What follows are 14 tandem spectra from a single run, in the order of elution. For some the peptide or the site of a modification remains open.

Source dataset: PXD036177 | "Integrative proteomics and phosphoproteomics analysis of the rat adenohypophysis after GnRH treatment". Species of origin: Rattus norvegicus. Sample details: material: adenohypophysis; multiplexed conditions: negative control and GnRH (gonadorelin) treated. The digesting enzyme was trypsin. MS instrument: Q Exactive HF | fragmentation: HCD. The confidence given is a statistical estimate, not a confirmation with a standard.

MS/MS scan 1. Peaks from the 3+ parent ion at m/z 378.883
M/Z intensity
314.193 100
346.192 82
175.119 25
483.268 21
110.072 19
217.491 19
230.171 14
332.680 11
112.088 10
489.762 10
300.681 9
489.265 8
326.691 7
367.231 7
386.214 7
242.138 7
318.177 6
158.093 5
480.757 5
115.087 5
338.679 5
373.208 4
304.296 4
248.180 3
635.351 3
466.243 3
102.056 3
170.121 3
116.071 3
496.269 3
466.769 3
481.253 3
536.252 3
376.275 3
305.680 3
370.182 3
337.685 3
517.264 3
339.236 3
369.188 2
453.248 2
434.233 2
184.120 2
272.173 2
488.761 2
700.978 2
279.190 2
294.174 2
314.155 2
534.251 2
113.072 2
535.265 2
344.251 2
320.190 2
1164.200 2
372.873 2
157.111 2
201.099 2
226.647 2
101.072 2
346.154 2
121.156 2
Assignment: [+229.1629]-HERPPNR (high)
Bond coverage: 5 of 6 | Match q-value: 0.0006 | Protein match: Tumor protein p53 binding protein, 2 (Tp53bp2, A0A8I6AMB5)
Interpreted peaks:
- 175.119: y1
- 483.268: y4
- 110.072: imm(H)
- 230.171: cleaved tag
- 112.088: imm(R-NH3)
- 326.691: b3++
- 367.231: b1
- 386.214: y3
- 242.138: y4++
- 318.177: b3-NH3++
- 158.093: y1-NH3
- 480.757: b6++
- 373.208: precursor-NH3+++
- 635.351: b3-NH3
- 466.243: y4-NH3
- 102.056: imm(E)
- 496.269: b2
- 339.236: a1
- 369.188: y3-NH3
- 184.120: b1++
- 320.190: y5++
- 372.873: precursor-H2O+++
- 157.111: y1-H2O

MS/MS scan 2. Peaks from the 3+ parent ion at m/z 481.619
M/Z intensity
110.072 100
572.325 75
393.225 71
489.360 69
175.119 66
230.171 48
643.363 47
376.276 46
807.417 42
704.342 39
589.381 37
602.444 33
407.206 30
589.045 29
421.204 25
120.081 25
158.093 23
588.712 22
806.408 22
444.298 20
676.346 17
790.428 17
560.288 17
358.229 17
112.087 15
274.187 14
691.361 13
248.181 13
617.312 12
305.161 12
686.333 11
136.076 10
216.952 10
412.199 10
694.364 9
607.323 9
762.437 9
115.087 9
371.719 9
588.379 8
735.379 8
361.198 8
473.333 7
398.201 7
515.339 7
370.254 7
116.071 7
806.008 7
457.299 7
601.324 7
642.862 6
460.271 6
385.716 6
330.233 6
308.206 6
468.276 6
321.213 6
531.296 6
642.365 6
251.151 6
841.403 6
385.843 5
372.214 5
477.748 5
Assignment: [+229.1629]-SQDGSHLLK[+229.1629] (high)
Bond coverage: 6 of 8 | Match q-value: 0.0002 | Protein match: Branched-chain alpha-ketoacid dehydrogenase kinase (Bckdk, Q00972)
Interpreted peaks:
- 110.072: imm(H)
- 489.360: y2
- 230.171: cleaved tag
- 376.276: y1
- 704.342: b5
- 602.444: y3
- 421.204: b6++
- 676.346: a5
- 560.288: b3
- 617.312: b4
- 686.333: b5-H2O
- 412.199: b6-H2O++
- 370.254: y4++
- 841.403: b6
- 477.748: b7++

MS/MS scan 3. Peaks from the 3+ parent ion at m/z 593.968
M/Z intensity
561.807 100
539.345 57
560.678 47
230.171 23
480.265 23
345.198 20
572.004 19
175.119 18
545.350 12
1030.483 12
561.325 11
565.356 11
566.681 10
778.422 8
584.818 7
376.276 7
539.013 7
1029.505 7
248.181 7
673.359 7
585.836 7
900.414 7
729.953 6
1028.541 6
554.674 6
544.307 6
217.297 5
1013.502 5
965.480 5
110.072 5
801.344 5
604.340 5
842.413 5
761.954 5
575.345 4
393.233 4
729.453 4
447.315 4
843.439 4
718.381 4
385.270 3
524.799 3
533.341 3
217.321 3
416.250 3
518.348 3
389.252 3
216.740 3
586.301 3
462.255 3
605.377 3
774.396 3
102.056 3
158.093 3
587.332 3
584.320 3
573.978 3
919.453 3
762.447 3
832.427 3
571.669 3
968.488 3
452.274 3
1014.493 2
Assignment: [+229.1629]-WQETSSNNSQTLR (fairly high)
Bond coverage: 10 of 12 | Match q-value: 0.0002 | Protein match: Intraflagellar transport protein 122 homolog (Ift122, A0ABK0LHF1)
Interpreted peaks:
- 230.171: cleaved tag
- 175.119: y1
- 673.359: b3
- 544.307: b2
- 604.340: y5
- 718.381: y6
- 416.250: b1
- 389.252: y3
- 774.396: b4
- 102.056: imm(E)
- 158.093: y1-NH3
- 919.453: y8
- 832.427: y7

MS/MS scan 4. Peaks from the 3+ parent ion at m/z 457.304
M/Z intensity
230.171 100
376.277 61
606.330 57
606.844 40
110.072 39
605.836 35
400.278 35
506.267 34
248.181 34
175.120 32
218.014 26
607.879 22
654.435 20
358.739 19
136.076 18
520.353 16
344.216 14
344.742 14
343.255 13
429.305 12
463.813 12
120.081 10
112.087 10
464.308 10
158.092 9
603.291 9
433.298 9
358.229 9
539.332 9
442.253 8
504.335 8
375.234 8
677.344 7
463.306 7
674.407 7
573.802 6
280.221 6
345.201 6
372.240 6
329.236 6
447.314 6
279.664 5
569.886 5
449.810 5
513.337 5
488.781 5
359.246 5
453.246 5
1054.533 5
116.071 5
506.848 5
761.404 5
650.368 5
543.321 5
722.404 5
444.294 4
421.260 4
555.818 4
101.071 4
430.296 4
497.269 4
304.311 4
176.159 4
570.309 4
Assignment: [+229.1629]-K[+229.1629]EPLIVGR (fairly high)
Bond coverage: 5 of 7 | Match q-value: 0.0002 | Protein match: cysteine--tRNA ligase (Cars2, A0A8I5ZXZ9)
Interpreted peaks:
- 230.171: cleaved tag
- 175.120: y1
- 654.435: y6
- 358.739: b2++
- 520.353: b5++
- 463.813: b4++
- 112.087: imm(R-NH3)
- 158.092: y1-NH3
- 569.886: b6++
- 444.294: y4

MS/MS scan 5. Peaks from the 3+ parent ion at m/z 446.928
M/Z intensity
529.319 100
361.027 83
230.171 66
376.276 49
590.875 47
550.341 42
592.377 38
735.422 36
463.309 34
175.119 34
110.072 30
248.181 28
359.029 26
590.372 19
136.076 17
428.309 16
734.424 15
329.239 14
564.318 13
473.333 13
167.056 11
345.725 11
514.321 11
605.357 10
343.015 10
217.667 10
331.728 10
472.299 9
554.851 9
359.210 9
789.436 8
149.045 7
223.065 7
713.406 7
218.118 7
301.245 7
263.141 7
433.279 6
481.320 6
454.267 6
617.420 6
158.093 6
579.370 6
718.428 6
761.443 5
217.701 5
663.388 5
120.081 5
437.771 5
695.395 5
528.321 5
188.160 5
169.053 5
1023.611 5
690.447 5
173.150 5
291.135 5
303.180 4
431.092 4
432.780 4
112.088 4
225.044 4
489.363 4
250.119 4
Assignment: [+229.1629]-ELGPYSSK[+229.1629] (high)
Bond coverage: 7 of 7 | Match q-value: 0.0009 | Protein match: Calpain-2 catalytic subunit (Capn2, Q07009)
Interpreted peaks:
- 529.319: b3
- 230.171: cleaved tag
- 376.276: y1
- 550.341: y3
- 463.309: y2
- 136.076: imm(Y)
- 472.299: b2
- 359.210: b1
- 789.436: b5
- 713.406: y4
- 761.443: a5
- 695.395: y4-H2O

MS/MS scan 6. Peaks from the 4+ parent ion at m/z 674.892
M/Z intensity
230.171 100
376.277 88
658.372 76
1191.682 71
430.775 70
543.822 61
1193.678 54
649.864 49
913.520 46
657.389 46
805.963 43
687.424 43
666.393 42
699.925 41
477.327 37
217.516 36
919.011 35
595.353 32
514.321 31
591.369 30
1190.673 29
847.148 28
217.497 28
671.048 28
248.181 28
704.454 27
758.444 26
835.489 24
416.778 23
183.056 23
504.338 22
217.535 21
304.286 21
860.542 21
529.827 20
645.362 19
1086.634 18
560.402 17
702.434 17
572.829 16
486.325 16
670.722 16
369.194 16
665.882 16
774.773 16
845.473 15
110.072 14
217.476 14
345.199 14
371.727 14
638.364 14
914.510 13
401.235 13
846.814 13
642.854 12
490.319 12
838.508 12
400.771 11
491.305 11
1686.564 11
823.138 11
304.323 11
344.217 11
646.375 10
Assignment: [+229.1629]-K[+229.1629]SWPEPDQK[+229.1629]PEPVDK[+229.1629] (high)
Bond coverage: 7 of 14 | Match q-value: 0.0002 | Protein match: Ubiquitin-like 7 (Ubl7, A0A8I5ZWS3)
Interpreted peaks:
- 230.171: cleaved tag
- 376.277: y1
- 430.775: b3++
- 543.822: b5++
- 649.864: b7++
- 913.520: y6
- 805.963: y10++
- 687.424: y4
- 699.925: y8++
- 919.011: y12++
- 595.353: b9+++
- 860.542: b3
- 1086.634: b5
- 670.722: b11+++
- 491.305: y2
- 344.217: y4++

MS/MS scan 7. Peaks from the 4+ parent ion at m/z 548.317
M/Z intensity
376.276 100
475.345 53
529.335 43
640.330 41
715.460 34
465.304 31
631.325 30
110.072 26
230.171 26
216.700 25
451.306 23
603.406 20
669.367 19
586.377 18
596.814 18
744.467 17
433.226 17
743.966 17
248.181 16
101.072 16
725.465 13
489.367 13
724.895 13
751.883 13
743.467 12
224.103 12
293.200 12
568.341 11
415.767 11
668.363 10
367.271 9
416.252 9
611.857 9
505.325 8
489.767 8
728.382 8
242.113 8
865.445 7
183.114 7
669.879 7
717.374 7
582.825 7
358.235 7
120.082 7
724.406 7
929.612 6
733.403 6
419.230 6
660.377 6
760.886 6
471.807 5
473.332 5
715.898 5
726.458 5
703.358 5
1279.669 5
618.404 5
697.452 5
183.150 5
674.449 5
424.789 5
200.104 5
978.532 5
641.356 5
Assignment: [+229.1629]-WLPVQDSGTEDK[+229.1629]K[+229.1629] (high)
Bond coverage: 9 of 12 | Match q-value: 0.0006 | Protein match: Signal peptidase complex subunit 1 (Spcs1, D3ZFK5)
Interpreted peaks:
- 376.276: y1
- 529.335: b2
- 230.171: cleaved tag
- 669.367: y8++
- 101.072: imm(Q)
- 725.465: b4
- 724.895: y9-NH3++
- 568.341: y6++
- 367.271: y2++
- 416.252: b1
- 611.857: y7++
- 724.406: y9-H2O++
- 733.403: y9++
- 660.377: y8-H2O++
- 424.789: y3++
Another precursor seems to contribute: [+229.1629]-TYFSHIDVSPGSAQVK[+229.1629] [z=4] - y2 475.345, y3 603.406, b3 641.356, b4 728.382, b5 865.445, b6 978.532

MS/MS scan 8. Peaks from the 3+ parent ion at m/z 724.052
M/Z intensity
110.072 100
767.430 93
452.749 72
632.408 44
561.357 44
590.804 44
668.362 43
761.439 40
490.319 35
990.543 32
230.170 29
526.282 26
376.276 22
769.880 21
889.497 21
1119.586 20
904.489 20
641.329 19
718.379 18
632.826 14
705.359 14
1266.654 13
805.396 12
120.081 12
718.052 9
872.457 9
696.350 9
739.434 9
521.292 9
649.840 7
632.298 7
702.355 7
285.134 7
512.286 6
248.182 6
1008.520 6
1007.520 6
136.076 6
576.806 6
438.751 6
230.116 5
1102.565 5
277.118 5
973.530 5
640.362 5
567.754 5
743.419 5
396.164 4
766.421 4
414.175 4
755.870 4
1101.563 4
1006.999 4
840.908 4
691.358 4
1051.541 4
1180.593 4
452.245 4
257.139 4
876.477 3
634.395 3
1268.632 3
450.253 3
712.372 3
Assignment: [+229.1629]-GYAFVHFETQEAANK[+229.1629] (high)
Bond coverage: 13 of 14 | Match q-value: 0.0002
Interpreted peaks:
- 110.072: imm(H)
- 767.430: b5
- 452.749: b6++
- 561.357: y3
- 590.804: b8++
- 668.362: b4
- 761.439: y5
- 490.319: y2
- 990.543: y7
- 230.170: cleaved tag
- 526.282: b7++
- 376.276: y1
- 769.880: b11++
- 889.497: y6
- 1119.586: y8
- 904.489: b6
- 641.329: b9++
- 718.379: precursor-NH3+++
- 705.359: b10++
- 1266.654: y9
- 805.396: b12++
- 120.081: imm(F)
- 718.052: precursor-H2O+++
- 696.350: b10-H2O++
- 739.434: a5
- 521.292: b3
- 702.355: y10++
- 285.134: int. HF
- 136.076: imm(Y)
- 230.116: int. TQ
- 1102.565: y8-NH3
- 277.118: int. FE
- 640.362: a4
- 743.419: y5-H2O
- 396.164: int. HFE-H2O
- 414.175: int. HFE
- 840.908: b13++
- 1180.593: b8
- 257.139: int. HF-CO
- 450.253: b2

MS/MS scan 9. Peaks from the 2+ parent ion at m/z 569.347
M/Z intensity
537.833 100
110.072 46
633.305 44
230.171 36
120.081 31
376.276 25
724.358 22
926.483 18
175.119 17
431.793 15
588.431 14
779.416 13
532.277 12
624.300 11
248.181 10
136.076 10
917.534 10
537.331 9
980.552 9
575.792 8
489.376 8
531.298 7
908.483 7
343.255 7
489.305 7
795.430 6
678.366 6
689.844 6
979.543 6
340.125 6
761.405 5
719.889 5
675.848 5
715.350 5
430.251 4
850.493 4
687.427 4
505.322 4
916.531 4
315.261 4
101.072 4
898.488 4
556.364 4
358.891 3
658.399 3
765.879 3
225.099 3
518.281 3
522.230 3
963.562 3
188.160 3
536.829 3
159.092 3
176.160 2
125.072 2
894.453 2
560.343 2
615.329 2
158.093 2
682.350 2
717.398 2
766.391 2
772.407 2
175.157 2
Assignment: [+229.1629]-ILGSSYLR (fairly high)
Bond coverage: 5 of 7 | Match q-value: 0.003 | Protein match: ATP-binding cassette subfamily C member 4 (Abcc4, F1M3J4)
Interpreted peaks:
- 230.171: cleaved tag
- 175.119: y1
- 136.076: imm(Y)
- 343.255: b1
- 795.430: y7
- 850.493: b6
- 687.427: b5
- 315.261: a1
- 963.562: b7
- 560.343: precursor-H2O++
- 158.093: y1-NH3
- 682.350: y6

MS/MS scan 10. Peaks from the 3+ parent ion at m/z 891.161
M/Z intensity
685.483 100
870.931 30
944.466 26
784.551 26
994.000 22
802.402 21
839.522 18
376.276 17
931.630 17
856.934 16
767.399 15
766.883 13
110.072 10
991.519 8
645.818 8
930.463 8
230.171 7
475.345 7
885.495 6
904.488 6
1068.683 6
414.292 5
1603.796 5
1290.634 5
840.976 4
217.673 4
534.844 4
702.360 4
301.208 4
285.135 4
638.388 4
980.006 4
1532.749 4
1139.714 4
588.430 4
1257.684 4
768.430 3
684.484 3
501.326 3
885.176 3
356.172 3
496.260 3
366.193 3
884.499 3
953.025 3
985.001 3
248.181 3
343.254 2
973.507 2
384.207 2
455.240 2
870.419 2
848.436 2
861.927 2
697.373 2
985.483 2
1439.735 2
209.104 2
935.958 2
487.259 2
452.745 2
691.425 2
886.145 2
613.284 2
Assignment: [+229.1629]-AISHEHSPSDLEAHFVPLVK[+229.1629] (high)
Bond coverage: 17 of 19 | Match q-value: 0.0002 | Protein match: Protein phosphatase 2 scaffold subunit A alpha (Ppp2r1a, A0ABK0M661)
Interpreted peaks:
- 685.483: y4
- 870.931: b14++
- 944.466: b15++
- 784.551: y5
- 994.000: b16++
- 802.402: b13++
- 376.276: y1
- 931.630: y6
- 766.883: b12++
- 110.072: imm(H)
- 991.519: b7
- 645.818: b10++
- 230.171: cleaved tag
- 475.345: y2
- 904.488: b6
- 1068.683: y7
- 414.292: b2
- 1603.796: b13
- 1290.634: b10
- 840.976: y13++
- 534.844: y7++
- 702.360: b11++
- 301.208: b1
- 285.135: int. HF
- 638.388: b4
- 1532.749: b12
- 1139.714: y8
- 588.430: y3
- 501.326: b3
- 356.172: int. AHF
- 496.260: b7++
- 884.499: y14++
- 953.025: y15++
- 985.001: b16-H2O++
- 973.507: b7-H2O
- 384.207: int. HFV
- 455.240: int. AHFV
- 861.927: b14-H2O++
- 209.104: int. AH
- 487.259: b7-H2O++
- 452.745: b6++
- 691.425: y10++
- 613.284: int. PSDLEA

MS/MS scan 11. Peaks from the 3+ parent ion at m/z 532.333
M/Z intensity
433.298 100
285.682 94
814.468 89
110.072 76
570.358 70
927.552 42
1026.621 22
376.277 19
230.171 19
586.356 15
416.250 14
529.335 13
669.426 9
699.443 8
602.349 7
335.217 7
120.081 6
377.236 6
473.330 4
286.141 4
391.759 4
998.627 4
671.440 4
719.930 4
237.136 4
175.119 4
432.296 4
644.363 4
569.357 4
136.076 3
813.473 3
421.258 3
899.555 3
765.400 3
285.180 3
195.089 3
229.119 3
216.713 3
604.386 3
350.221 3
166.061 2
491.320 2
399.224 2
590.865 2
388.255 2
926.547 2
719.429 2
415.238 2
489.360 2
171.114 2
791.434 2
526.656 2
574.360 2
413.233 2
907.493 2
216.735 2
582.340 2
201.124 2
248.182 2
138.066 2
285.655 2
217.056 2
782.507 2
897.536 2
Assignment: [+229.1629]-QAVGLVEHRK[+229.1629] (medium)
Interpreted peaks:
- 110.072: imm(H)
- 376.277: y1
- 669.426: y3
- 335.217: y3++
- 926.547: b7
- 526.656: precursor-NH3+++
- 897.536: y5

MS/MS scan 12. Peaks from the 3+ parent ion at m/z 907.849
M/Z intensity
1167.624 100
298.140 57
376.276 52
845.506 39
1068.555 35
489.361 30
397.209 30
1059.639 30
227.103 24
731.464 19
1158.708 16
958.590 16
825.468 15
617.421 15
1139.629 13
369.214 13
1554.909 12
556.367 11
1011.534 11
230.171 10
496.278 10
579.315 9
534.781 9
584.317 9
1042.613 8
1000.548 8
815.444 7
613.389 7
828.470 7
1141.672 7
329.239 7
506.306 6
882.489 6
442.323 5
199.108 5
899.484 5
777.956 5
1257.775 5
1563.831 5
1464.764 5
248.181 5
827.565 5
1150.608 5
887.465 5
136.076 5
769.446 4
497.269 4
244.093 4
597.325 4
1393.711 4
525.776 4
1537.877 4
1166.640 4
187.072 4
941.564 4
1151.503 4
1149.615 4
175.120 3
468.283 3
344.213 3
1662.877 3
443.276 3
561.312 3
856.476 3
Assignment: [+229.1629]-VLNGPDGEGVPEAVVTLNNQIK[+229.1629] (high)
Bond coverage: 19 of 21 | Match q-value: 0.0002 | Protein match: Nodal modulator 1 (Nomo1, D3ZSA9)
Interpreted peaks:
- 1167.624: b10
- 298.140: int. PEA
- 376.276: y1
- 845.506: y5
- 1068.555: b9
- 489.361: y2
- 397.209: int. VPEA
- 1059.639: y7
- 227.103: int. PE
- 731.464: y4
- 1158.708: y8
- 958.590: y6
- 825.468: b6
- 617.421: y3
- 1139.629: a10
- 1554.909: y12
- 556.367: b3
- 1011.534: b8
- 230.171: cleaved tag
- 496.278: int. PEAVV
- 1042.613: y7-NH3
- 613.389: b4
- 1141.672: y8-NH3
- 329.239: b1
- 882.489: b7
- 442.323: b2
- 199.108: int. PE-CO
- 777.956: y12++
- 1257.775: y9
- 1563.831: b14
- 1464.764: b13
- 769.446: y12-NH3++
- 244.093: int. GEG
- 597.325: int. PEAVVT
- 1393.711: b12
- 1537.877: y12-NH3
- 187.072: int. GE
- 941.564: y6-NH3
- 1149.615: b10-H2O
Another precursor seems to contribute: [+229.1629]-NVLC[+57.0215]GNIPPDLFAR [z=2] - y1 175.120, y4 506.306, y7 815.444, b6 887.465, b7 1000.548

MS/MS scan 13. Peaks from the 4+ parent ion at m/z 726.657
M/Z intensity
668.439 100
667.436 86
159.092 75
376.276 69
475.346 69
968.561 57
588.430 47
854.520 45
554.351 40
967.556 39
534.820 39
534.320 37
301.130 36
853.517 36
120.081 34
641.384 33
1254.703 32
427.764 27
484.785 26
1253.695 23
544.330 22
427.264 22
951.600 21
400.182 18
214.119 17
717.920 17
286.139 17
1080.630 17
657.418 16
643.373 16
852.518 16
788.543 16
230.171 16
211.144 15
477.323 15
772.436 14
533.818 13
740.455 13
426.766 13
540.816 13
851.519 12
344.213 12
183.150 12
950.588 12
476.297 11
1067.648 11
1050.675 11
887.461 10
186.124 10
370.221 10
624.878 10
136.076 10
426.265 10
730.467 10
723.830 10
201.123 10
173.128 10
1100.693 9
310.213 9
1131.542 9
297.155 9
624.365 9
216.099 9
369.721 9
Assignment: [+229.1629]-SQVLDDEDSNNITVGSLVTVLVK[+229.1629] (fairly high)
Bond coverage: 9 of 22 | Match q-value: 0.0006 | Protein match: SEC63 homolog, protein translocation regulator (Sec63, A0A8I5ZYJ9)
Interpreted peaks:
- 376.276: y1
- 475.346: y2
- 588.430: y3
- 544.330: b3
- 657.418: b4
- 788.543: y5
- 230.171: cleaved tag
- 772.436: b5
- 887.461: b6
- 1131.542: b8

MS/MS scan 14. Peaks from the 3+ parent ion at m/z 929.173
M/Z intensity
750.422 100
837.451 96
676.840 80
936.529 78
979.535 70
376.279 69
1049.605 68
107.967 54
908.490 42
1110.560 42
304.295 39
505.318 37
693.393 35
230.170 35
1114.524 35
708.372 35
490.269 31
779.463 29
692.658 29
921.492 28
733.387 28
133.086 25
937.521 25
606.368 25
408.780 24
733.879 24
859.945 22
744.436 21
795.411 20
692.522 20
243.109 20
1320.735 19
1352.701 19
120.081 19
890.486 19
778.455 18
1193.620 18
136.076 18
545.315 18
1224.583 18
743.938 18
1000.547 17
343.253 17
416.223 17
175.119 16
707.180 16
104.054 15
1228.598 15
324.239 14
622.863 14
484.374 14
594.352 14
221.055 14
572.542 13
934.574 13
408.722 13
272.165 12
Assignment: [+229.1629]-DSIYSLAMNQLGTIIVSGSTEK[+229.1629] (high)
Bond coverage: 15 of 21 | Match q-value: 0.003 | Protein match: WD repeat-containing protein 48 (Wdr48, A6I3Y0)
Interpreted peaks:
- 750.422: y5
- 837.451: y6
- 936.529: y7
- 979.535: b7
- 376.279: y1
- 1049.605: y8
- 908.490: b6
- 1110.560: b8
- 505.318: y2
- 693.393: y4
- 230.170: cleaved tag
- 708.372: b4
- 733.387: y5-NH3
- 606.368: y3
- 795.411: b5
- 243.109: int. NQ
- 1320.735: y11
- 890.486: b6-H2O
- 136.076: imm(Y)
- 545.315: b3
- 104.054: imm(M)